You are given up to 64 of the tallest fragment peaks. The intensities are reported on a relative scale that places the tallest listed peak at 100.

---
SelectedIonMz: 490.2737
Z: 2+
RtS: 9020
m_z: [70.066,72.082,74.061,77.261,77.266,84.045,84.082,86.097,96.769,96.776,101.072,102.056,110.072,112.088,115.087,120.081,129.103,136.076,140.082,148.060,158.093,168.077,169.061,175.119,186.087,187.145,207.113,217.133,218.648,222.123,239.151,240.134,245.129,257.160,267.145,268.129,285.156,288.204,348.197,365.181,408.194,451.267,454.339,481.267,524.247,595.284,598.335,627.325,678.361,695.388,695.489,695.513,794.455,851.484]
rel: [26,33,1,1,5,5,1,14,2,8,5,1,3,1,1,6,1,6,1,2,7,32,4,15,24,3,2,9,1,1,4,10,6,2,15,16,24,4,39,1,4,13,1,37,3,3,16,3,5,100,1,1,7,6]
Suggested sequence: QGVPFYIR
Chance of being right: 50%
Runners-up: QGVPFYLR (confidence 50%)
Mass alone cannot separate the I and L versions.
Measured neutral mass: 978.533 Da
Fragment ions (best match): y1 = 175.119; y2 = 288.204; y3 = 451.267; y4 = 598.335; y5 = 695.388; y5^2 = 348.197; y6 = 794.455; y7 = 851.484; b2 = 186.087; b3 = 285.156; y5-NH3 = 678.361; b2-H2O = 168.077; b2-NH3 = 169.061; b3-H2O = 267.145; b3-NH3 = 268.129; b4-NH3 = 365.181; a1 = 101.072; a2 = 158.093; a3 = 257.160; precursor-H2O^2 = 481.267; internal-PF-CO = 217.133; internal-PF = 245.129; internal-PFY = 408.194; P immonium = 70.066; V immonium = 72.082; Q-NH3 immonium = 84.045; L/I immonium = 86.097; R-NH3 immonium = 112.088; F immonium = 120.081; Y immonium = 136.076

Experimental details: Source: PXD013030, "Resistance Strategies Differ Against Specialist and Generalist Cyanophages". Sample details: organism: Synechococcus; treatment: cyanophage infection. The proteins underwent trypsin digestion. These are HCD spectra acquired on Q Exactive.